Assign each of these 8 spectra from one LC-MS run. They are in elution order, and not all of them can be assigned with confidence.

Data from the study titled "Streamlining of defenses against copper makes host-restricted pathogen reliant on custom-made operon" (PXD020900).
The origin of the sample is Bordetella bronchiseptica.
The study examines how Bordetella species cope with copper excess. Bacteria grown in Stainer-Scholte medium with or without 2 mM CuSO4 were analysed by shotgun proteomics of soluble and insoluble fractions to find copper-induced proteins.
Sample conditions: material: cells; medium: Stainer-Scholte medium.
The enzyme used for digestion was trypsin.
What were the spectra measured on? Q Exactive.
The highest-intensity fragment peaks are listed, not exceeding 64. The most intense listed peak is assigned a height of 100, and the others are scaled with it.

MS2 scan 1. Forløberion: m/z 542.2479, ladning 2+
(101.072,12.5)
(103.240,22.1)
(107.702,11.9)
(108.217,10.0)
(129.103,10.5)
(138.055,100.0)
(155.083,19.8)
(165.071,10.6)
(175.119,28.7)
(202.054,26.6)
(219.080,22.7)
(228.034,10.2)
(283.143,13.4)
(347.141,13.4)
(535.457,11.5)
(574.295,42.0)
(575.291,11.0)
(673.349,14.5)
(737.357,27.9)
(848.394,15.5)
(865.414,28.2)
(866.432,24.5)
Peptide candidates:
- AM(+15.99)QYGAEAAR (0.90)
Modified residues: oxidation on M2 | Chemical formula: C44H70N14O16S | Calculated mass: 1082.4815 Da | Mass error: -0.2 ppm | Backbone bonds with an ion: 4 of 9 | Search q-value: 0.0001 | Neutral mass: 1082.481 Da | Stretches of unproven order: A1-M2, G5-A9
Labelled peaks:
| m/z | ion |
|---|---|
| 574.30 | y6 |
| 175.12 | y1 |
| 865.41 | y8 |
| 737.36 | y7 |
| 219.08 | b2 |
| 155.08 | b2-64 |
| 848.39 | y8-17 |
| 283.14 | b3-64 |
| 347.14 | b3 |
| 101.07 | immonium Q |

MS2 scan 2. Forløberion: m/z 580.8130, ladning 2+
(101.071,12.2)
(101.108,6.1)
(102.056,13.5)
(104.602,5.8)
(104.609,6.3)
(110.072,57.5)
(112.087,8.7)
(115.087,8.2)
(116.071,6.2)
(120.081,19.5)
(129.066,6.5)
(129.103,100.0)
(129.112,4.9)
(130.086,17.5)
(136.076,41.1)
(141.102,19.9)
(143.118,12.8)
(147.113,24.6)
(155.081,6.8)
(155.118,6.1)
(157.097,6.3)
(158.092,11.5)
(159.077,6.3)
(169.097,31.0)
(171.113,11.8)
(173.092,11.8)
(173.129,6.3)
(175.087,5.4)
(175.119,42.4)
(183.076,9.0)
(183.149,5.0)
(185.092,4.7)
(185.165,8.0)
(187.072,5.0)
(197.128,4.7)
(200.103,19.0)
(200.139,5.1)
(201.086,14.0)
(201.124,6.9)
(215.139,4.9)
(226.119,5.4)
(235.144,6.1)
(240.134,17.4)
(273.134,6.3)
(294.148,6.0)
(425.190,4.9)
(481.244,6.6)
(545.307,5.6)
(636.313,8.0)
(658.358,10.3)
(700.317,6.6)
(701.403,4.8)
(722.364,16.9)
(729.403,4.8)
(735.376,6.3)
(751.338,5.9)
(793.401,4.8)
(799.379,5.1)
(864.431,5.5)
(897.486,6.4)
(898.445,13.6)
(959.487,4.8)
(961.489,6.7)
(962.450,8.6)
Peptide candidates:
- KAPAAPSIMM(+15.99)K (0.80)
- KAPAAPSIM(+15.99)MK (0.10)
The fragments leave the site open.
Neutral mass: 1159.611 Da
Labelled peaks for the first candidate:
| m/z | ion |
|---|---|
| 129.10 | y1-18 |
| 147.11 | y1 |
| 130.09 | y1-17 |
| 722.36 | y6 |
| 658.36 | y6-64 |
| 961.49 | y9 |
| 481.24 | y9^2 |
| 897.49 | y9-64 |
| 101.11 | a1 |
| 294.15 | y2 |
| 864.43 | y8 |
| 200.14 | b2 |
| 425.19 | y3 |
| 793.40 | y7 |
| 729.40 | y7-64 |

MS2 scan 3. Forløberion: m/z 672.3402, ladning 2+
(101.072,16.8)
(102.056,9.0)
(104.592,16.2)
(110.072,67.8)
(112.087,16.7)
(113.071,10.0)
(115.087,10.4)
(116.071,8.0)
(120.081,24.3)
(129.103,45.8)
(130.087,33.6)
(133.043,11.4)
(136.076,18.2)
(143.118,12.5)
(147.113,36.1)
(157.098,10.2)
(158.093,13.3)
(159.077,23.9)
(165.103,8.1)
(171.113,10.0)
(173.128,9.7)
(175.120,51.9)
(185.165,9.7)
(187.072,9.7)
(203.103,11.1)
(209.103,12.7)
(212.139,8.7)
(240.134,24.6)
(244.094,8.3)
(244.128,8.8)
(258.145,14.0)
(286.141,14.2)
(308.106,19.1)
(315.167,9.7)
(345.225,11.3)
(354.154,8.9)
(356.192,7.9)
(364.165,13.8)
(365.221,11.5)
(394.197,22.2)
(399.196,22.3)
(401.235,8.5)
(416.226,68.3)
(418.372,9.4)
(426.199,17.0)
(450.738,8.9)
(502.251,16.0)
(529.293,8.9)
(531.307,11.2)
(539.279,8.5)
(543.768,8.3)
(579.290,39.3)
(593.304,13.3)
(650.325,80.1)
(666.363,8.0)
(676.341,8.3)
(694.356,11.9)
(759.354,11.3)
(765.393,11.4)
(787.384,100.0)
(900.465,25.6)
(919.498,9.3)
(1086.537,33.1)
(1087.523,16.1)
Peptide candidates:
- GTVGEIHAYPGSR (0.99)
Modified residues: none | Chemical formula: C58H90N18O19 | Calculated mass: 1342.6630 Da | Mass error: +2.1 ppm | Backbone bonds with an ion: 9 of 12 | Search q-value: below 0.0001 | Neutral mass: 1342.666 Da | Stretches of unproven order: G1-T2, P10-S12
Labelled peaks:
| m/z | ion |
|---|---|
| 787.38 | y7 |
| 650.33 | y6 |
| 416.23 | y4 |
| 110.07 | immonium H |
| 175.12 | y1 |
| 129.10 | int. VG-28 |
| 579.29 | y5 |
| 1086.54 | y10 |
| 900.47 | y8 |
| 240.13 | b3-18 |
| 159.08 | b2 |
| 399.20 | y4-17 |
| 394.20 | y7^2 |
| 136.08 | immonium Y |
| 426.20 | b5-18 |
| 112.09 | immonium R-17 |
| 286.14 | int. VGE |
| 258.15 | b3 |
| 593.30 | y11^2 |
| 158.09 | y1-17 |
| 209.10 | int. HA |
| 694.36 | b7 |
| 765.39 | b8 |
| 157.10 | int. VG |
| 187.07 | int. GE |
| 315.17 | b4 |
| 102.06 | immonium E |
| 450.74 | y8^2 |
| 539.28 | b6-18 |
| 676.34 | b7-18 |
| 543.77 | y10^2 |

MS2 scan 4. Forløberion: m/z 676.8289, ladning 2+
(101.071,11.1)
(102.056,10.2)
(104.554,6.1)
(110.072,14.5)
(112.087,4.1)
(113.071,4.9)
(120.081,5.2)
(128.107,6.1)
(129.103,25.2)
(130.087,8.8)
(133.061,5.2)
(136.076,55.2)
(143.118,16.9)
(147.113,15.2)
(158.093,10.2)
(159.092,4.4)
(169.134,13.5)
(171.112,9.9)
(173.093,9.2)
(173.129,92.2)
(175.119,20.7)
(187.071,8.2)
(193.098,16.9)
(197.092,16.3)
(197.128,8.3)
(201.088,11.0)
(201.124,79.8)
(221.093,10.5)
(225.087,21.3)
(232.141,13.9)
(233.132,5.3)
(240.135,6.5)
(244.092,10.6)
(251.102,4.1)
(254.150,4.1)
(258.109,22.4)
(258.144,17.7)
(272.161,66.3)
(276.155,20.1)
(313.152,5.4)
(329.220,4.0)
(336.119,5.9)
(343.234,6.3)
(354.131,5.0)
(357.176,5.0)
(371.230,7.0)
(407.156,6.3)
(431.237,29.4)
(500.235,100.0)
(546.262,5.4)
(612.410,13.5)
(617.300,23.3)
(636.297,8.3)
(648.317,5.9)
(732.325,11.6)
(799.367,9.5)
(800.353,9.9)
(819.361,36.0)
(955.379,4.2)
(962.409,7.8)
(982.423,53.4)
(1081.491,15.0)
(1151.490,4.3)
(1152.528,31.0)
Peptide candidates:
- TVAVYSDADANAR (0.99)
Modified residues: none | Chemical formula: C56H89N17O22 | Calculated mass: 1351.6368 Da | Mass error: +4.8 ppm | Backbone bonds with an ion: 9 of 12 | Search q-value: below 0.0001 | Neutral mass: 1351.643 Da | Stretches of unproven order: T1-V2, A10-A12
Labelled peaks:
| m/z | ion |
|---|---|
| 173.13 | a2 |
| 201.12 | b2 |
| 272.16 | b3 |
| 136.08 | immonium Y |
| 982.42 | y9 |
| 819.36 | y8 |
| 1152.53 | y11 |
| 431.24 | y4 |
| 617.30 | y6 |
| 258.11 | int. ADA |
| 175.12 | y1 |
| 143.12 | int. VA-28 |
| 1081.49 | y10 |
| 732.33 | y7 |
| 158.09 | y1-17 |
| 171.11 | int. VA |
| 187.07 | int. DA |
| 371.23 | b4 |
| 343.23 | a4 |
| 546.26 | y5 |
| 112.09 | immonium R-17 |
| 254.15 | b3-18 |
| 251.10 | int. YS |

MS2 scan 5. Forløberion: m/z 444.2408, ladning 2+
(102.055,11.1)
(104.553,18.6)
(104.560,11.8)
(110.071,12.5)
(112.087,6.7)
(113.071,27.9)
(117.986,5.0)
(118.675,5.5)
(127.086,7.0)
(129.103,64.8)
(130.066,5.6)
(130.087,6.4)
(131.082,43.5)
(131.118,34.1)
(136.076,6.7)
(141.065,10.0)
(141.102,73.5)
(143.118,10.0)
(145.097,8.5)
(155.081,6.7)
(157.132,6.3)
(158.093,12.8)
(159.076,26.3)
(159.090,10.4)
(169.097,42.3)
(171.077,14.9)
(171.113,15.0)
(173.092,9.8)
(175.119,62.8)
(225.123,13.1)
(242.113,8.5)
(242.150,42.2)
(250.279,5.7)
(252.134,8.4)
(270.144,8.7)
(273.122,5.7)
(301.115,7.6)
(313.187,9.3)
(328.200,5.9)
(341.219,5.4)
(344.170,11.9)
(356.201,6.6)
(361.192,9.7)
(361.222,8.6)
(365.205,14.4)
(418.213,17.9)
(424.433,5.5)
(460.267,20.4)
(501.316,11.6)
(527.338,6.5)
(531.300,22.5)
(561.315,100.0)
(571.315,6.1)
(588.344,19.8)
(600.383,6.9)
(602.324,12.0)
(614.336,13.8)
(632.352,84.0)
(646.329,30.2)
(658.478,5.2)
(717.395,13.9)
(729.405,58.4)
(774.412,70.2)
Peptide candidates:
- GTPATVWR (0.99)
Modified residues: none | Chemical formula: C40H62N12O11 | Calculated mass: 886.4661 Da | Mass error: +1.1 ppm | Backbone bonds with an ion: 5 of 7 | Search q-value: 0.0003 | Neutral mass: 886.467 Da | Stretches of unproven order: G1-T2, V6-W7
Labelled peaks:
| m/z | ion |
|---|---|
| 561.32 | y4 |
| 632.35 | y5 |
| 175.12 | y1 |
| 729.41 | y6 |
| 131.08 | a2 |
| 159.08 | b2 |
| 460.27 | y3 |
| 365.21 | y6^2 |
| 614.34 | y5-18 |
| 158.09 | y1-17 |
| 344.17 | y2-17 |
| 159.09 | immonium W |
| 141.07 | b2-18 |
| 270.14 | int. TPA |
| 252.13 | int. TPA-18 |
| 112.09 | immonium R-17 |
| 356.20 | y6-18^2 |

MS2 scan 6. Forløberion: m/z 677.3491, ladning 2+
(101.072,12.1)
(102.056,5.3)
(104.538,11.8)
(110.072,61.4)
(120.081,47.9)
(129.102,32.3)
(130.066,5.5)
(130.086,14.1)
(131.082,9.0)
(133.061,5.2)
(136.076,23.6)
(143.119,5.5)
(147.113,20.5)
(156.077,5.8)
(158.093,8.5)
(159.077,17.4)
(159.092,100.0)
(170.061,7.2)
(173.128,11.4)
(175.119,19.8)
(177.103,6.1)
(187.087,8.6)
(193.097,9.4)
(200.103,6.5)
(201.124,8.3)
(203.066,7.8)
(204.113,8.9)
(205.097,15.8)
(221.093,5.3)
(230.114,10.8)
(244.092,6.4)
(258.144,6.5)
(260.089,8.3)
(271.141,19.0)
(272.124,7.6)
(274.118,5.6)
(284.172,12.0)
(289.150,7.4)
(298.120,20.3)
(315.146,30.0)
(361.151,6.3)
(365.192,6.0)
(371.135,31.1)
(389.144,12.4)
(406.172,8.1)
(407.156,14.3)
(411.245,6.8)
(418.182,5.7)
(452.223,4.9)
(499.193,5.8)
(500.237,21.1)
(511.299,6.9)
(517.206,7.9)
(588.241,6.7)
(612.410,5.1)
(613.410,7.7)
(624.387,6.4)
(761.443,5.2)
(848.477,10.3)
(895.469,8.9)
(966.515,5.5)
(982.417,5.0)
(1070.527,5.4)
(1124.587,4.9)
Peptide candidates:
- FGSDVSHLNLHK (0.99)
Modified residues: none | Chemical formula: C60H92N18O18 | Calculated mass: 1352.6837 Da | Mass error: -0.0 ppm | Backbone bonds with an ion: 8 of 11 | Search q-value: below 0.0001 | Neutral mass: 1352.684 Da | Stretches of unproven order: F1-G2, S3-D4, N9-L10
Labelled peaks:
| m/z | ion |
|---|---|
| 110.07 | immonium H |
| 120.08 | immonium F |
| 129.10 | y1-18 |
| 147.11 | y1 |
| 205.10 | b2 |
| 407.16 | b4 |
| 130.09 | y1-17 |
| 389.14 | b4-18 |
| 284.17 | y2 |
| 848.48 | y7 |
| 187.09 | b2-18 |
| 260.09 | int. GSD |
| 511.30 | y4 |
| 624.39 | y5 |
| 177.10 | a2 |
| 365.19 | int. HLN |
| 274.12 | b3-18 |
| 1070.53 | b10 |
| 761.44 | y6 |
| 452.22 | int. SHLN |

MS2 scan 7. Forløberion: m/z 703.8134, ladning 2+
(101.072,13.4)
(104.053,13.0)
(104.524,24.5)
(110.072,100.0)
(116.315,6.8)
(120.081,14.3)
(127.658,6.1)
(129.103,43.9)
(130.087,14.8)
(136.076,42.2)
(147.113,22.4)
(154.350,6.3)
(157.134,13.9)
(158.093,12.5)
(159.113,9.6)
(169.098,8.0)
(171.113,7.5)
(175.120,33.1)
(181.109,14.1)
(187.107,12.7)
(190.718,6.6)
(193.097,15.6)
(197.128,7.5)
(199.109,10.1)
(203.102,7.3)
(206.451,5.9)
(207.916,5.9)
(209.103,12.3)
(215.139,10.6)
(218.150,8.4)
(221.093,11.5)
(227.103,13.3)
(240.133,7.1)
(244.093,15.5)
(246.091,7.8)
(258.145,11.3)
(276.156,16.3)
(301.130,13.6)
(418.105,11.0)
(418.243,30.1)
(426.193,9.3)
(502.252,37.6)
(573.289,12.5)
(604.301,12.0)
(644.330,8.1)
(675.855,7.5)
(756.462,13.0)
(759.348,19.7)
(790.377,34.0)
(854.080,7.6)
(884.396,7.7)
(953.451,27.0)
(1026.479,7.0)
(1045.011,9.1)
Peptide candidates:
- MNAHYWADAATR (0.99)
Modified residues: none | Chemical formula: C61H87N19O18S | Calculated mass: 1405.6197 Da | Mass error: -5.3 ppm | Backbone bonds with an ion: 6 of 11 | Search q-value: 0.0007 | Neutral mass: 1405.612 Da | Stretches of unproven order: M1-N2, A3-H4, A7-D8, A9-T11
Labelled peaks:
| m/z | ion |
|---|---|
| 110.07 | immonium H |
| 136.08 | immonium Y |
| 790.38 | y7 |
| 175.12 | y1 |
| 418.24 | y4 |
| 953.45 | y8 |
| 104.05 | immonium M |
| 158.09 | y1-17 |
| 604.30 | y6 |
| 246.09 | b2 |

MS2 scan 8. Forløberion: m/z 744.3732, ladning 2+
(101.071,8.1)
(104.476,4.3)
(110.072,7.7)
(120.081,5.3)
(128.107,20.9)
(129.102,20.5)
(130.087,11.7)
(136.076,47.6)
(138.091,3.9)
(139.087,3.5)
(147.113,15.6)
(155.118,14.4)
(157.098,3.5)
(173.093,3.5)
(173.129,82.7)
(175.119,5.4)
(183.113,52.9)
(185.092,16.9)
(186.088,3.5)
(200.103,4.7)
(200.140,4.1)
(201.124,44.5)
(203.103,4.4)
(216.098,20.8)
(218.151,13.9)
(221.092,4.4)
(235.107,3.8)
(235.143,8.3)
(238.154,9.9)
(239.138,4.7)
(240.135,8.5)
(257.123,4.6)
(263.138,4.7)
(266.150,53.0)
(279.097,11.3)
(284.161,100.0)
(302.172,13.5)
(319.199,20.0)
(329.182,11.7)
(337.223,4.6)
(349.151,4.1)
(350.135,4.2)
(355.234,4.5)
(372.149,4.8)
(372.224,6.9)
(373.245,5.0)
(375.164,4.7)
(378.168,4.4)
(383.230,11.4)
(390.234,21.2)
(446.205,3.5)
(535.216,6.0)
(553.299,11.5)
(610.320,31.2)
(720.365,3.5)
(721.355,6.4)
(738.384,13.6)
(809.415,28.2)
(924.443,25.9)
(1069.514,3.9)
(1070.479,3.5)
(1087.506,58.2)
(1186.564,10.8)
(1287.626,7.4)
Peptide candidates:
- VTTVYDAQGYATAK (0.99)
Modified residues: none | Chemical formula: C66H102N16O23 | Calculated mass: 1486.7304 Da | Mass error: +1.0 ppm | Backbone bonds with an ion: 12 of 13 | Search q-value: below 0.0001 | Neutral mass: 1486.732 Da | Stretches of unproven order: V1-T2
Labelled peaks:
| m/z | ion |
|---|---|
| 284.16 | b3-18 |
| 173.13 | a2 |
| 1087.51 | y10 |
| 183.11 | b2-18 |
| 136.08 | immonium Y |
| 201.12 | b2 |
| 610.32 | y6 |
| 809.42 | y8 |
| 924.44 | y9 |
| 390.23 | y4 |
| 129.10 | y1-18 |
| 319.20 | y3 |
| 185.09 | int. TT-18 |
| 147.11 | y1 |
| 218.15 | y2 |
| 738.38 | y7 |
| 302.17 | b3 |
| 130.09 | y1-17 |
| 553.30 | y5 |
| 383.23 | b4-18 |
| 279.10 | int. YD |
| 1186.56 | y11 |
| 235.14 | int. VY-28 |
| 101.07 | immonium Q |
| 1287.63 | y12 |
| 372.22 | y4-18 |
| 721.36 | y7-17 |
| 372.15 | int. DAQG |
| 200.10 | int. AQ |
| 263.14 | int. VY |
| 257.12 | int. AQG |
| 221.09 | int. GY |
| 203.10 | int. TT |
| 378.17 | int. VYD |
| 350.14 | int. YDA |
| 349.15 | int. QGY |
| 200.14 | y2-18 |
| 235.11 | int. YA |
| 186.09 | int. QG |
| 1070.48 | y10-17 |
| 720.37 | y7-18 |
| 173.09 | int. AT |